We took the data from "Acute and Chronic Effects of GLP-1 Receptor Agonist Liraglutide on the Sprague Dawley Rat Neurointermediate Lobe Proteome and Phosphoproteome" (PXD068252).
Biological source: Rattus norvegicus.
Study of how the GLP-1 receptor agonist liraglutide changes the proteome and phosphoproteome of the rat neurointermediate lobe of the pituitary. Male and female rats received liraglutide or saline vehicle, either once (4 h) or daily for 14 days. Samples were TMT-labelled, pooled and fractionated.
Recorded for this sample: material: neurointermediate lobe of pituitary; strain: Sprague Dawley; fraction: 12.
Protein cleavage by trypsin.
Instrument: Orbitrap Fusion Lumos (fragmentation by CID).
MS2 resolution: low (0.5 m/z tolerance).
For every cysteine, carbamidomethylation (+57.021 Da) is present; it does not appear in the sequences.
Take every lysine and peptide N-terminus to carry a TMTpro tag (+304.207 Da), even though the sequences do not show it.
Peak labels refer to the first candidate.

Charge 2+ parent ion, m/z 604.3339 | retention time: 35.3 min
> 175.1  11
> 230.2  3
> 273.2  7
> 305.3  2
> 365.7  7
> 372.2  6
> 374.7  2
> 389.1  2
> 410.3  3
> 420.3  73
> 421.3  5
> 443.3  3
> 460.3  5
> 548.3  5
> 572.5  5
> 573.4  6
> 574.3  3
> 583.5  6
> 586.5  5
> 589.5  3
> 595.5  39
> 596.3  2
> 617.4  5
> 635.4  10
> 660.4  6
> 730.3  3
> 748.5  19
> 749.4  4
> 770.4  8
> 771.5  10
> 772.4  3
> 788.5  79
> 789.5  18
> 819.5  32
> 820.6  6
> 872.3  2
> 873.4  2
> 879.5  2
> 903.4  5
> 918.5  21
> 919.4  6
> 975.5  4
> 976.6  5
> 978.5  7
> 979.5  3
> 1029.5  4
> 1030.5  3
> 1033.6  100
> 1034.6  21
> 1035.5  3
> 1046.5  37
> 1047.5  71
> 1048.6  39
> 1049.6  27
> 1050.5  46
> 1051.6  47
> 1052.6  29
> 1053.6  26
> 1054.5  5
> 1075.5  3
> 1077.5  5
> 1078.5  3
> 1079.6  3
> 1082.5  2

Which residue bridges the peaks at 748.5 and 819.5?
Subtraction gives 71.0, which matches the residue mass of alanine (A) (71.0).

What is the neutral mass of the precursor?
The calculation (m/z − 1.00728) × 2 returns 1206.653 Da.

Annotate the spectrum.
1033.6 b7 | 788.5 y7 | 420.3 b1 | 595.5 precursor-H2O++ | 819.5 b5 | 918.5 b6 | 1034.6 b7 iso1 | 748.5 b4 | 789.5 y7 iso1 | 175.1 y1 | 771.5 y7-NH3 | 635.4 b3 | 770.4 y7-H2O | 273.2 y2-NH3 | 372.2 y3-NH3 | 919.4 b6 iso1 | 820.6 b5 iso1 | 660.4 y6 | 573.4 y5 | 617.4 b3-H2O | 421.3 b1 iso1 | 460.3 y4 | 548.3 b2 | 749.4 b4 iso1 | 443.3 y4-NH3 | 574.3 y5 iso1 | 772.4 y7-NH3 iso1 | 389.1 y3

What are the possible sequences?
DQSLAVDR
Probability: 0.99

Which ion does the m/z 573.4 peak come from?
The ion y5 accounts for m/z 573.4: the last 5 residues (LAVDR), charge 1+.

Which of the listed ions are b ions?
b1, b2, b3, b4, b5, b6 and b7.

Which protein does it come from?
Nitric oxide synthase 1 (Nos1, P29476), residues 144 to 151.